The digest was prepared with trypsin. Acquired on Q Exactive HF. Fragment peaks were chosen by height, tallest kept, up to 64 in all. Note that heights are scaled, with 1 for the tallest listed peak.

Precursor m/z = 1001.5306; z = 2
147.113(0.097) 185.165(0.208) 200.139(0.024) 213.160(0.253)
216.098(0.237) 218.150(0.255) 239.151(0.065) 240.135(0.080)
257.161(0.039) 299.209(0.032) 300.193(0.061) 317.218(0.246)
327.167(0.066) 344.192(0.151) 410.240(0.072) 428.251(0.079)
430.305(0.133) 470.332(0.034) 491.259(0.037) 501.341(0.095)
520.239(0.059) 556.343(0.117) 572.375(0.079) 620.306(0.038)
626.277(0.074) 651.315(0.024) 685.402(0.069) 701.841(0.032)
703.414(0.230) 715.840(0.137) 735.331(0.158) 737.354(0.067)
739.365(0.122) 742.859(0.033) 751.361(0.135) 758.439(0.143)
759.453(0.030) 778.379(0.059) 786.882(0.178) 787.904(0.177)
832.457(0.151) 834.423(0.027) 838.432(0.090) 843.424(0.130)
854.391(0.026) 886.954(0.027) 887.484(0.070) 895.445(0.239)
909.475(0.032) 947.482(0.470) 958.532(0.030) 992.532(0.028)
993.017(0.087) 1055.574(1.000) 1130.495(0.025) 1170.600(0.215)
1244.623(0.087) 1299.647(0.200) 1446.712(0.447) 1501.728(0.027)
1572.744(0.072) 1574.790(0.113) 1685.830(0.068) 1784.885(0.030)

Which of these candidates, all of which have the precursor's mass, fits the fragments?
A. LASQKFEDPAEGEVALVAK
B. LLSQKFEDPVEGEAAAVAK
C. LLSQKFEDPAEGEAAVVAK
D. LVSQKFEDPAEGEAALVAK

D, LVSQKFEDPAEGEAALVAK.

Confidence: high, 99%
Annotated peaks: {"147.113": "y1", "185.165": "a2", "200.139": "y2-H2O", "213.160": "b2", "216.098": "SQ internal", "218.150": "y2", "257.161": "QK internal", "299.209": "y3-H2O", "300.193": "b3", "317.218": "y3", "344.192": "SQK internal", "410.240": "b4-H2O", "428.251": "b4", "430.305": "y4", "491.259": "SQKF internal", "501.341": "y5", "520.239": "KFED internal", "556.343": "b5", "572.375": "y6", "651.315": "b12²⁺", "685.402": "b6-H2O", "703.414": "b6", "715.840": "b13²⁺", "742.859": "b14-NH3²⁺", "751.361": "b14²⁺", "758.439": "y8", "778.379": "b15-NH3²⁺", "786.882": "b15²⁺", "787.904": "y15²⁺", "832.457": "b7", "834.423": "b16-H2O²⁺", "843.424": "b16²⁺", "886.954": "y17-NH3²⁺", "887.484": "y9", "895.445": "y17²⁺", "947.482": "b8", "958.532": "y10", "992.532": "precursor-H2O²⁺", "993.017": "precursor-NH3²⁺", "1055.574": "y11", "1170.600": "y12", "1244.623": "b11", "1299.647": "y13", "1446.712": "y14", "1501.728": "b14", "1572.744": "b15", "1574.790": "y15", "1685.830": "b16", "1784.885": "b17"}